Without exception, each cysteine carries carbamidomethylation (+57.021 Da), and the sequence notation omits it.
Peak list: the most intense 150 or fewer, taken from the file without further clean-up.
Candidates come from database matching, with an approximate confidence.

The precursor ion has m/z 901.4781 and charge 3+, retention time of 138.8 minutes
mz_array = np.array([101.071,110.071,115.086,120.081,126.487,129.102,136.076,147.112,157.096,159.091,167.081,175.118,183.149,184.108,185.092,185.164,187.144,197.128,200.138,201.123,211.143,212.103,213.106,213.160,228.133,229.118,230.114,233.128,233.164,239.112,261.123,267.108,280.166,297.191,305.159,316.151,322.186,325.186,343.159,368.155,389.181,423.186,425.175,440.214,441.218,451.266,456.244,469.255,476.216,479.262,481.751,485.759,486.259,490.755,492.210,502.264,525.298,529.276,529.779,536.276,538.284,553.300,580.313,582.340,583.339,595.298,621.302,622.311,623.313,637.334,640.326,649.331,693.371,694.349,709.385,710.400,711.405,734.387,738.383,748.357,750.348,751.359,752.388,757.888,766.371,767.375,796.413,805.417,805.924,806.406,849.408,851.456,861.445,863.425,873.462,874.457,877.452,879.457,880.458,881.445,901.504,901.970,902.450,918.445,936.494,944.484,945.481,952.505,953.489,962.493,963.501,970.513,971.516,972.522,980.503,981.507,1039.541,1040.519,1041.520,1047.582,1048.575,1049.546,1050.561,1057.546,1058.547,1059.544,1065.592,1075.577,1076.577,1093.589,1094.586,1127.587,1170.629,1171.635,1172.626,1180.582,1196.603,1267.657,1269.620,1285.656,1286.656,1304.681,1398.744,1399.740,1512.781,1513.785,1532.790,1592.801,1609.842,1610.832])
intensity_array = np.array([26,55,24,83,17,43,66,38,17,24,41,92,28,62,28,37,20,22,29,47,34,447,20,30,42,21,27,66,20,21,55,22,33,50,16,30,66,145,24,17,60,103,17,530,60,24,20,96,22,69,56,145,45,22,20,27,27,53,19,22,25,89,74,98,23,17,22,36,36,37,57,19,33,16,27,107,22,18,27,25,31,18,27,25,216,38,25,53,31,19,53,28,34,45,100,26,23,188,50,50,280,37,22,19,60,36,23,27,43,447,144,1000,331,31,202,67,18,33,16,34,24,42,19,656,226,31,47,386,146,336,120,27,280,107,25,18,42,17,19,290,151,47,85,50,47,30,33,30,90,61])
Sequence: IVEHTGELTLPNLDLSPYQLFFR
Chance of being right: 99%
Mods: none
Monoisotopic mass: 2701.4116 Da
Matched intensity: 85%
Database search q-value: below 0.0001
Protein match: Kell blood group glycoprotein homolog (Kel, Q9EQF2)
Stretches of unproven order: I1-V2, E3-H4
Labelled peaks:
* 970.513 = y7
* 1057.546 = y8
* 440.214 = int(PNLD)
* 212.103 = int(PN)
* 962.493 = b9-18
* 1075.577 = b10-18
* 1093.589 = b10
* 971.516 = y7 M+1
* 1285.656 = y10
* 1170.629 = y9
* 1058.547 = y8 M+1
* 766.371 = b7
* 980.503 = b9
* 879.457 = b8
* 1286.656 = y10 M+1
* 1076.577 = b10-18 M+1
* 325.186 = int(LPN)
* 485.759 = y7(2+)
* 963.501 = b9-18 M+1
* 1094.586 = b10 M+1
* 1171.635 = y9 M+1
* 710.400 = y5
* 873.462 = y6
* 582.340 = y4
* 469.255 = y3
* 175.118 = y1
* 1609.842 = y13
* 553.300 = int(PNLDL)
* 1398.744 = y11
* 120.081 = immonium F
* 580.313 = b5
* 479.262 = b4
* 981.507 = b9 M+1
* 233.128 = int(PY-28)
* 322.186 = y2
* 136.076 = immonium Y
* 184.108 = int(PN-28)
* 1610.832 = y13 M+1
* 389.181 = int(PYQ)
* 441.218 = int(PNLD) M+1
* 640.326 = int(PNLDLS)
* 481.751 = b9-18(2+)
* 110.071 = immonium H
* 261.123 = int(PY)
* 805.417 = y13(2+)
* 529.276 = y8(2+)
* 1399.740 = y11 M+1
* 880.458 = b8 M+1
* 1065.592 = a10
* 201.123 = int(LS)
* 1512.781 = y12
* 1304.681 = b12
* 486.259 = y7(2+) M+1
* 953.489 = y7-17
* 228.133 = int(NL)
* 167.081 = int(SP-18)
* 767.375 = b7 M+1
* 185.164 = a2
* 637.334 = b6
* 211.143 = int(LP)
* 861.445 = b8-18
* 1532.790 = b14
* 693.371 = y5-17
* 1040.519 = y8-17
* 1059.544 = y8 M+2
* 805.924 = y13(2+) M+1
* 972.522 = y7 M+2
* 213.160 = b2
* 1592.801 = y13-17
* 1513.785 = y12 M+1
* 316.151 = int(DLS)
* 200.138 = int(NL-28)
* 183.149 = int(LP-28)
* 185.092 = int(SP)
* 851.456 = a8
* 709.385 = b13(2+)
* 952.505 = a9
* 502.264 = int(PYQL)
* 101.071 = immonium Q
* 796.413 = y13-18(2+)
* 748.357 = b7-18
* 757.888 = b14-18(2+)
* 451.266 = a4
* 343.159 = int(NLD)
* 583.339 = y4 M+1
* 267.108 = int(EH)
* 476.216 = int(SPYQ)
* 490.755 = b9(2+)
* 711.405 = y5 M+1
* 229.118 = int(VE)
* 239.112 = int(HT)
* 456.244 = int(NLDL)
* 213.106 = int(PN) M+1
* 649.331 = int(PYQLF)
* 529.779 = y8(2+) M+1
* 1039.541 = y8-18
* 1267.657 = y10-18
* 157.096 = int(SP-28)
* 368.155 = int(EHT)
* 425.175 = int(EHTG)
* 305.159 = y2-17
* 1041.520 = y8-17 M+1

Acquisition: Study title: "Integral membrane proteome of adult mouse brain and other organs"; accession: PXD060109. Species sampled: Mus musculus. Recorded for this sample: genotype: wild type; material: spleen; extract: integral membrane fraction (carbonate-extracted); time: adult. The digesting enzyme was trypsin.